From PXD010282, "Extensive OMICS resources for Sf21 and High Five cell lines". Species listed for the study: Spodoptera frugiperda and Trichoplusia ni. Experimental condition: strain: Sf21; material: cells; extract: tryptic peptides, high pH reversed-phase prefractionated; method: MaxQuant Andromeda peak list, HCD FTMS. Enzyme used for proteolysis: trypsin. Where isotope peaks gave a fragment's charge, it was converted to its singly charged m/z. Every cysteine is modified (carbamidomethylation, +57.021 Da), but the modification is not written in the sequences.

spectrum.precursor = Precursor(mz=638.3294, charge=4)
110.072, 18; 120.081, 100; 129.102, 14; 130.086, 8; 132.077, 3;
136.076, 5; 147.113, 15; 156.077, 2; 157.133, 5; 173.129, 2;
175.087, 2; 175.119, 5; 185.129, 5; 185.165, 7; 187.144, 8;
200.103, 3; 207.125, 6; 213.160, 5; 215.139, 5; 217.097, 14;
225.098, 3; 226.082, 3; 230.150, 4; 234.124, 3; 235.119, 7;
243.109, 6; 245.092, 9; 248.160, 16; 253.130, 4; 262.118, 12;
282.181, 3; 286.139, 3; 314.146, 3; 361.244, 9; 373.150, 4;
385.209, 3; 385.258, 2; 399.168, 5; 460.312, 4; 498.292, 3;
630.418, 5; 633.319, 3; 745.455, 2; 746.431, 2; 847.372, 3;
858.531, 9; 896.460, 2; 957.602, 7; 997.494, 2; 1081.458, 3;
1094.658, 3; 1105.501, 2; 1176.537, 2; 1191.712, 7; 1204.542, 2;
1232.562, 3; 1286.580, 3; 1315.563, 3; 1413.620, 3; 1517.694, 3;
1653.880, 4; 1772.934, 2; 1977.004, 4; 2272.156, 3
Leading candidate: FNQALADHSSSSNPHVIDGIVLTK
Conf.: confident, 99%
Modifications: none
Molecular formula: C111H176N32O37
Calculated monoisotopic mass: 2549.2874 Da
Mass error: +0.4 ppm
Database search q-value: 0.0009
Observed mass: 2549.288 Da
Order not fixed by the main ion series: F1-N2, Q3-L5, A6-H8, S9-N13, I17-D18, G19-I20
Interpreted peaks:
y1+: 147.113
y2+: 248.160
y3+: 361.244
y4+: 460.312
y6+: 630.418
y8+: 858.531
y9+: 957.602
y10+: 1094.658
y11+: 1191.712
y16+: 1653.880
y19+: 1977.004
b2+: 262.118
y1-H2O+: 129.102
y1-NH3+: 130.086
y2-H2O+: 230.150
y17-H2O+: 1772.934
y22-NH3+: 2272.156
b2-NH3+: 245.092
b3-NH3+: 373.150
a2+: 234.124
internal AL-CO: 157.133
internal AL: 185.129
internal VI-CO: 185.165
internal LT-CO: 187.144
internal QA: 200.103
internal PH-CO: 207.125
internal VI: 213.160
internal LT: 215.139
internal HS: 225.098
internal PH: 235.119
internal NQ: 243.109
internal IDG: 286.139
internal NQA: 314.146
internal VIDG: 385.209
imm H: 110.072
imm F: 120.081